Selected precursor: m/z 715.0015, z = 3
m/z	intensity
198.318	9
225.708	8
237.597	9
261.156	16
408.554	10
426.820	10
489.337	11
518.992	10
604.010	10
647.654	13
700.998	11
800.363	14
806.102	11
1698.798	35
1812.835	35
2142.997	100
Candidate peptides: {"SDKNVDVDENDKEGSHINK": 0.60}
Measured neutral mass: 2141.983 Da
Assigned peaks:
ion	m/z
precursor+	2143.00
y15+	1698.80
y16+	1812.84
y2+	261.16
y14++	800.36

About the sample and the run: In terms of species, the sample is from Saccharomyces cerevisiae. Sample details: material: affinity pull-down eluate. The proteins were cleaved with trypsin. The experiment used Orbitrap Fusion Lumos as its mass spectrometer. Note that fragments of known charge are reported as if singly charged.